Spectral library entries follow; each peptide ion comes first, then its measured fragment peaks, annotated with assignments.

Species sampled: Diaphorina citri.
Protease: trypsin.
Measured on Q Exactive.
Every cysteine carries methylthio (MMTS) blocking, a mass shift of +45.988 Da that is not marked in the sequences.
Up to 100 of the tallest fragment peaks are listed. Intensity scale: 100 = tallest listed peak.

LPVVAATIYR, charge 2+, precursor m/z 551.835
80.267	10
80.983	9
84.081	18
84.337	10
84.499	11
86.097	71 Imm-L/I
94.370	11
99.730	9
109.561	10
110.071	13
120.081	35
122.224	9
134.434	9
134.445	10
136.335	10
148.551	11
169.133	100 int. PV-CO
171.149	11
175.119	20 y1
183.149	42 a2
197.128	93 int. PV
211.145	53 b2
296.197	20 int. PVV
310.212	25 b3
338.182	16 y2
367.233	13 int. PVVA
381.287	15
623.352	18 y5
624.358	20
694.395	47 y6
695.388	54
793.460	84 y7
806.949	13
836.358	13
892.520	28 y8
893.528	35
911.999	12
990.574	19
Assignment confidence: 0.99

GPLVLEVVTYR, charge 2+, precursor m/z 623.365
86.097	53 Imm-L/I
110.071	8
120.081	8
127.087	63 a2
129.102	10
136.076	11 Imm-Y
147.112	6
155.081	100 b2
159.275	6
175.118	20 y1
182.247	7
183.149	12 int. PL-CO
185.165	10 int. LV-CO
209.128	6
211.144	12 int. PL
213.160	10 int. LV
240.170	16 a3
243.134	8 int. LE
254.150	9
268.166	85 b3
270.994	7
273.129	7
310.214	8 int. PLV
322.211	8
339.238	37 a4
342.203	7 int. VLE
358.401	6
367.234	15 b4
538.295	20 y4
637.366	21 y5
693.251	7
766.405	43 y6
879.488	81 y7
978.567	44 y8
1025.075	7
1026.657	8
Assignment confidence: 0.99

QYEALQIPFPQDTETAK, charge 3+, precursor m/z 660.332
136.076	71 Imm-Y
147.113	23 y1
155.081	16 int. TA-H2O
167.081	10
169.133	16
173.091	8 int. TA
174.017	8
175.118	19
186.087	10
197.129	21
212.103	20
215.139	32
217.134	40 int. PF-CO
226.120	13 int. PQ
231.318	10
242.151	10 int. LQ
245.128	19 int. PF
258.145	16
277.154	13
283.141	18
323.995	11
325.191	15
328.161	15
341.145	19 int. PQD
361.342	11
395.856	11
396.642	13
403.158	13 b3-H2O
404.146	30 b3-NH3
417.211	15
421.173	14 b3
441.248	13
445.216	60 y8++
492.211	27 b4
535.262	13
555.239	14
565.027	12
605.292	20 b5
638.254	14
658.012	27
664.321	19 y6
667.345	27
678.385	17
715.335	25 b6-H2O
733.349	27 b6
743.364	35
744.379	17 y13++
766.407	35
775.354	16 y7-NH3
789.638	16
846.435	16 b7
857.452	15
879.495	38
889.428	100 y8
960.516	16
992.586	18
1076.540	23
1133.555	37 y10
1253.557	15
Assignment confidence: 0.99